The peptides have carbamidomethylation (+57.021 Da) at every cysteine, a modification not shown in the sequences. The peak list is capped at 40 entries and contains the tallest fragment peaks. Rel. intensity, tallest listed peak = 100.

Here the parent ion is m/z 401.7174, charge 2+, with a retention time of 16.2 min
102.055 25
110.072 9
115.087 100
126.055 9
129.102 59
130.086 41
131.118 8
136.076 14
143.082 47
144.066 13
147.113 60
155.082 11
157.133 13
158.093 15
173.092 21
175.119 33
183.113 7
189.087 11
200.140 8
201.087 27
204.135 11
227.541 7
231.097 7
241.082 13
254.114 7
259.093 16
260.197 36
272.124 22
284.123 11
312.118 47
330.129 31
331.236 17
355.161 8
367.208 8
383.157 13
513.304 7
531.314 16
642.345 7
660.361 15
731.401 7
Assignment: AAEEAALK (99%)
Modifications: none | Bonds covered: 6 of 7 | From protein: Uncharacterized protein CG45076 (CG45076, C0HK92)
Fragment ions: immonium E (102.055) | a2+ (115.087) | y1-H2O+ (129.102) | y1-NH3+ (130.086) | b2+ (143.082) | y1+ (147.113) | internal AE-CO (173.092) | internal AE (201.087) | internal EE-CO (231.097) | internal EE-H2O (241.082) | b3-H2O+ (254.114) | internal EE (259.093) | y2+ (260.197) | b3+ (272.124) | internal AEE-H2O (312.118) | internal AEE (330.129) | y3+ (331.236) | b4-H2O+ (383.157) | y5-H2O+ (513.304) | y5+ (531.314) | y6-H2O+ (642.345) | y6+ (660.361) | y7+ (731.401)

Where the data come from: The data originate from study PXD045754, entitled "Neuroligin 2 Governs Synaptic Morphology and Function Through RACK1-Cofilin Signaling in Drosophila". Sample organism: Drosophila melanogaster. Conditions of this sample: extract: affinity pull-down. Protein digestion was performed with trypsin. Mass spectrometer Q Exactive, fragmentation HCD.